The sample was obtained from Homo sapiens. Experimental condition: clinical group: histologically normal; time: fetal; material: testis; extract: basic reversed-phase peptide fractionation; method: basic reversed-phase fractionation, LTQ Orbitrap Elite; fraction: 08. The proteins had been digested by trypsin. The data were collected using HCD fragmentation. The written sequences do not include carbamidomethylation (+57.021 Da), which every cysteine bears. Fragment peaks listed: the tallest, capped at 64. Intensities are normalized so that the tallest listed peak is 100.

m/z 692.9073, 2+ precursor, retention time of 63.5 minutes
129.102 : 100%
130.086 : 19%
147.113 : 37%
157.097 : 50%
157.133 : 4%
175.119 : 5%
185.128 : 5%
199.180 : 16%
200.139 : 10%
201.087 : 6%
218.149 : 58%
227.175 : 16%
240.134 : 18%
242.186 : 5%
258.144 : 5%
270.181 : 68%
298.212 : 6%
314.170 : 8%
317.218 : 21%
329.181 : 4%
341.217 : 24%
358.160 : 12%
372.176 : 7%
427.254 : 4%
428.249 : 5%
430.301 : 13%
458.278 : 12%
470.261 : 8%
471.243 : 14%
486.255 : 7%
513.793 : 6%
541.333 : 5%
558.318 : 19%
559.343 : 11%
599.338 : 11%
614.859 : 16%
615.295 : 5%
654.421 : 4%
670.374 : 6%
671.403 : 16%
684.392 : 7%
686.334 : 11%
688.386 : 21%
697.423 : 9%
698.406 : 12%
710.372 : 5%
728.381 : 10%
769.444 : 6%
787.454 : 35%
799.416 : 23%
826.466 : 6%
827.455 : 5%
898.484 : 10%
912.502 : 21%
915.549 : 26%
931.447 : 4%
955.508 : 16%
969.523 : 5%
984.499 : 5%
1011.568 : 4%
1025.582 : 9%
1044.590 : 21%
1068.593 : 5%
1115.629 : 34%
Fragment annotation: y1 +K 147.113, y2 +A 218.149, y3 +V 317.218, y4 +I 430.301, y5 +E 559.343, y6 +E 688.386, y7 +V 787.454, y8 +K 915.549, y8^2 458.278, y9 +E 1044.590, y10 +A 1115.629, y10^2 558.318, y11^2 +L 614.859, b1 +[+43.0058]-L 157.097, b2 +L 270.181, b3 +A 341.217, b4 +E 470.261, b6 +KV 697.423, b7 +E 826.466, b8 +E 955.508, b9 +I 1068.593, y1-NH3 130.086, y2-H2O 200.139, y5-H2O 541.333, y6-H2O 670.374, y7-H2O 769.444, y9-H2O^2 513.793, a1 129.102, a2 242.186, precursor-NH3^2 684.392, int(LA-CO) 157.133, int(LA) 185.128, int(AE) 201.087, int(EK-H2O) 240.134, int(EK) 258.144, int(LAE) 314.170, int(AEK) 329.181, int(VEE) 358.160, int(EEI) 372.176, int(AEKV) 428.249, int(VEEI) 471.243, int(EKVE) 486.255
First choice: [+43.0058]-LLAEKVEEIVAK [0.99]
Chemical formula: C62H109N15O20
Intensity explained: 79%
Bonds covered: 11 of 11
Protein: Ubiquitin conjugation factor E4 B (UBE4B, O95155)
Taxon: Homo sapiens
Order not fixed by the main ion series: none